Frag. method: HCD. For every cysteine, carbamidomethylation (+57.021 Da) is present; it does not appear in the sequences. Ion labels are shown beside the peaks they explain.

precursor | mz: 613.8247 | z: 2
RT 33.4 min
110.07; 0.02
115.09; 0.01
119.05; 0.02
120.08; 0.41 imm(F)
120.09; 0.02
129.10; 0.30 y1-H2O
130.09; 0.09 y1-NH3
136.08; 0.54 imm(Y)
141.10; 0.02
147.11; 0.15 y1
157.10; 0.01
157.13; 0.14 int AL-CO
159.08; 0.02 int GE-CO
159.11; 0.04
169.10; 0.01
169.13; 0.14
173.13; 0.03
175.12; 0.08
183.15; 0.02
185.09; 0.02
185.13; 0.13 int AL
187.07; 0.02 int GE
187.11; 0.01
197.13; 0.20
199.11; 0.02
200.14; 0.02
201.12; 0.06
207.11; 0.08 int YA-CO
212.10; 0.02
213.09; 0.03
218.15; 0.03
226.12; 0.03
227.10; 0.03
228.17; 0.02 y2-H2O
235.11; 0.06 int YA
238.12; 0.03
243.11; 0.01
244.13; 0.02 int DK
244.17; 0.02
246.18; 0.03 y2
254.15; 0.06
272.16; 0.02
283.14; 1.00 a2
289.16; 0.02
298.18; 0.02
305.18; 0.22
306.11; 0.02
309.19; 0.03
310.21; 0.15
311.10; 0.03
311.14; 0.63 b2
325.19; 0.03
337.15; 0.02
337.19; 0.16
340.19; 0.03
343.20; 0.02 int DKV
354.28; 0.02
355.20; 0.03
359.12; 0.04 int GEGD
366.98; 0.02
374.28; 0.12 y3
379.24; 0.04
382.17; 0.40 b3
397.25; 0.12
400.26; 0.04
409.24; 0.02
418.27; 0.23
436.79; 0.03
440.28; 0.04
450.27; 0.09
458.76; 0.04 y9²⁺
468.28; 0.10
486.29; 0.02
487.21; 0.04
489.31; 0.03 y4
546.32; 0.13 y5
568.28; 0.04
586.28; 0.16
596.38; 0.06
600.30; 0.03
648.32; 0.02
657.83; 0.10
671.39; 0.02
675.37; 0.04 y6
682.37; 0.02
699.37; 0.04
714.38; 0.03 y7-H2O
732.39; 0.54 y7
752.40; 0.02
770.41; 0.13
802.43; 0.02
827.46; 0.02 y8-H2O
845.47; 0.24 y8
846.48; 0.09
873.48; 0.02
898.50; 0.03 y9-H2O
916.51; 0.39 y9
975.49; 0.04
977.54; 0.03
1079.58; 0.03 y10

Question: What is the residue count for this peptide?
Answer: Length: 11 residues.

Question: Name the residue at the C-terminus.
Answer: That is lysine (K).

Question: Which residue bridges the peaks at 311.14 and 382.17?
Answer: Gap 71.03: alanine (A), residue mass 71.04.

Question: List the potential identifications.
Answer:
1) FYALGEGDKVK: 0.99

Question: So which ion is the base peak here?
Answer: You are looking at a2 at m/z 283.14, which corresponds to the first 2 residues (FY), charge 1+, minus CO.

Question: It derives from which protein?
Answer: E3 ubiquitin-protein ligase XIAP (XIAP, P98170), residues 289 to 299.